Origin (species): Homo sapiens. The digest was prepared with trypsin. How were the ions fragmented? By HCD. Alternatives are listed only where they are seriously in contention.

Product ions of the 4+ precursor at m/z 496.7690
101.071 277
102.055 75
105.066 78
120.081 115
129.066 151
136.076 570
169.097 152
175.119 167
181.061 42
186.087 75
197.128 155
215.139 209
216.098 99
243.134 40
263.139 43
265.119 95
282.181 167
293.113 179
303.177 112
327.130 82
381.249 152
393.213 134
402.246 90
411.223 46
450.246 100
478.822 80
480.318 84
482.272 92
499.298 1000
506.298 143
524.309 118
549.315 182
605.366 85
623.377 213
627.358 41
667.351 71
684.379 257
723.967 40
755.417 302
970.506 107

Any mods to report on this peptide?
Modifications to report: none.

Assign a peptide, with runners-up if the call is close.
ELPALVVYESQAGQPVQR
ID confidence: high

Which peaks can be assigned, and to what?
101.071	immonium Q
102.055	a1
129.066	int. AG
136.076	immonium Y
169.097	int. PA
175.119	y1
186.087	int. GQ
197.128	int. PV
215.139	a2
216.098	int. SQ
243.134	b2
263.139	int. VY
265.119	int. YE-CO
282.181	int. LPA
293.113	int. YE
303.177	y2
381.249	int. PALV
393.213	b4-H2O
402.246	y3
411.223	b4
480.318	int. PALVV
482.272	y4-NH3
499.298	y4
506.298	b5-H2O
524.309	b5
605.366	b6-H2O
623.377	b6
627.358	y5
667.351	y6-NH3
684.379	y6
755.417	y7
970.506	y9

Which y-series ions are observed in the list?
y1, y2, y3, y4, y5, y6, y7 and y9.

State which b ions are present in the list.
b2, b4, b5 and b6.

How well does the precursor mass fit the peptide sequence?
Referenced to the computed m/z of 496.7679, the error is +2.2 ppm.

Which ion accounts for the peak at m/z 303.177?
The ion at m/z 303.177 is y2, corresponding to the last 2 residues (QR), charge 1+.